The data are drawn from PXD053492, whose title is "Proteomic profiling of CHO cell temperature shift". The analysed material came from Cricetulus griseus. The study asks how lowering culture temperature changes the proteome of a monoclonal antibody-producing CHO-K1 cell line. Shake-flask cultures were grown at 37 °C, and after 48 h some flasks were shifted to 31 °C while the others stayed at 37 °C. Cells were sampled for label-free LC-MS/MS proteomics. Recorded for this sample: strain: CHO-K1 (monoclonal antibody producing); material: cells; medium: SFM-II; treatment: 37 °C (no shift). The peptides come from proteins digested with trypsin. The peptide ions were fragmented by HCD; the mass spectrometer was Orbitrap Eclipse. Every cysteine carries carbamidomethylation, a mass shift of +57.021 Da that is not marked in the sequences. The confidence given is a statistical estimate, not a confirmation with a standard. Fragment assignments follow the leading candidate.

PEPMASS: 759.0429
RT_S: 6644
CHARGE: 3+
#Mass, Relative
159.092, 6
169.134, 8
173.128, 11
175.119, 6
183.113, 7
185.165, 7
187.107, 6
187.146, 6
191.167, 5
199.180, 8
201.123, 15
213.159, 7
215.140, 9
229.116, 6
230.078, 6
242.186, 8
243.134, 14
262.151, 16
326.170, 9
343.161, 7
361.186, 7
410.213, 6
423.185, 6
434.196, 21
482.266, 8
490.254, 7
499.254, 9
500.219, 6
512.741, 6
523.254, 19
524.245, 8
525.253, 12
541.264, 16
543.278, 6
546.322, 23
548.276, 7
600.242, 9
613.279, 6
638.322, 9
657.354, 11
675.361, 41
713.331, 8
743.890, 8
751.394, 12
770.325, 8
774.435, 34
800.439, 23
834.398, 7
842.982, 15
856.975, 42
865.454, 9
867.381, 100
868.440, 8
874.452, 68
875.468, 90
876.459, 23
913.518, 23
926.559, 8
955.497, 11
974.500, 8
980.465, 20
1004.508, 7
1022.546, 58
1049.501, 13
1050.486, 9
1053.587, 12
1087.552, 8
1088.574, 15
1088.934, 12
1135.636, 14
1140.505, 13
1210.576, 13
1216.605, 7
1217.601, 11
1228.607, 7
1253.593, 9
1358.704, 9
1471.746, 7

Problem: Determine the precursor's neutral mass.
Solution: By the relation M = (m/z − 1.00728) × 3, M is 2274.107 Da.

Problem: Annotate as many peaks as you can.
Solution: y9 = 875.468; y10 = 1022.546; y7 = 675.361; y8 = 774.435; y6 = 546.322; b9 = 980.465; b5-H2O = 523.254; b5 = 541.264; y4-NH3^2 = 201.123; y11 = 1135.636; b10 = 1140.505; b7 = 751.394; y7-H2O = 657.354; b11 = 1253.593; int PLNDC = 600.242; b6 = 638.322; b8 = 865.454; b5-NH3 = 524.245; int PLNDCI = 713.331; int LND = 343.161

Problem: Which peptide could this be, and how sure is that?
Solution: NPLSEPLNDCIFTVEGAGLTK - confident